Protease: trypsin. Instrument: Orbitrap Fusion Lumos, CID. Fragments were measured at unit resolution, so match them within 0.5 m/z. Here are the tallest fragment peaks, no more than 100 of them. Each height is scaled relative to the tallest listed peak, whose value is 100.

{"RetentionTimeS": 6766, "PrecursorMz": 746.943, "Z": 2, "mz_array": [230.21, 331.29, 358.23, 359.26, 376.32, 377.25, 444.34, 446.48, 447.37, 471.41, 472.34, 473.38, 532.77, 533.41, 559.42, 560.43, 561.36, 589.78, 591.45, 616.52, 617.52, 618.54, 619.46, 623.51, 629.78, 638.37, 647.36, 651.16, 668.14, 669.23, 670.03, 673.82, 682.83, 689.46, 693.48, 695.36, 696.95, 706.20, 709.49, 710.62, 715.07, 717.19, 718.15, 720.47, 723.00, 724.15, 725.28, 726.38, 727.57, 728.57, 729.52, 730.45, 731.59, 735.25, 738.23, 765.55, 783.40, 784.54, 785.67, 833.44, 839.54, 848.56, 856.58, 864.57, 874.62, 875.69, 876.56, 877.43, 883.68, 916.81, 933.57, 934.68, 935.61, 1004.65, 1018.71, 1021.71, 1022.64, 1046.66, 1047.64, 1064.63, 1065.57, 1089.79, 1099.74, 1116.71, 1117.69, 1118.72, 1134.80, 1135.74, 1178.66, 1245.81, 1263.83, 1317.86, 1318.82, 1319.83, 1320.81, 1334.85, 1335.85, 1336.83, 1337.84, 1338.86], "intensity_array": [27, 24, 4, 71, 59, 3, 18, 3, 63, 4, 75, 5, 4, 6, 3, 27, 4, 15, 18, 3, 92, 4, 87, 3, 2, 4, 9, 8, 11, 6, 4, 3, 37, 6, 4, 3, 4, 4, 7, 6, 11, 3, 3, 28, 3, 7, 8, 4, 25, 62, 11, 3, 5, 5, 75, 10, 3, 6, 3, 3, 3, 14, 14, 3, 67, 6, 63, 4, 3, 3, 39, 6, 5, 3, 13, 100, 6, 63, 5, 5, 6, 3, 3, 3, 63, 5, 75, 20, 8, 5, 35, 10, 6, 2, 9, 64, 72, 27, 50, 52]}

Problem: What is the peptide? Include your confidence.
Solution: (tmt)-ELFEQGLAK(tmt)
Assignment confidence: 0.99

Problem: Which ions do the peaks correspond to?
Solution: y(7) (1021.71), y(4) (617.52), b(3) (619.46), y(8) (1134.80), b(2) (472.34), precursor-H2O++ (738.23), b(1) (359.26), y(6) (874.62), b(7) (1046.66), y(2) (447.37), b(5) (876.56), b(8) (1117.69), y(1) (376.32), b(6) (933.57), a(4) (720.47), y(3) (560.43), y(5)-H2O (727.57), a(1) (331.29), y(8) 13C (1135.74), a(3) (591.45), a(2) (444.34), y(6)-H2O (856.58), a(5) (848.56), a(7) (1018.71), b(6) 13C (934.68), y(6) 13C (875.69), y(7) 13C (1022.64), b(8) 13C (1118.72), b(2) 13C (473.38), b(7) 13C (1047.64), y(4) 13C (618.54), b(5) 13C (877.43), y(3) 13C (561.36), b(8)-H2O (1099.74), y(8)-H2O (1116.71), y(1) 13C (377.25), y(7)-NH3 (1004.65)

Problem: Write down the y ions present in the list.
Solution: y1, y2, y3, y4, y6, y7 and y8.

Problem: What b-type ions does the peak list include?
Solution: b1, b2, b3, b5, b6, b7 and b8.

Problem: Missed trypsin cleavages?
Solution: Missed sites: 0.

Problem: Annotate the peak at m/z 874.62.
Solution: Identity of m/z 874.62: y(6) - the last 6 residues (EQGLAK), charge 1+.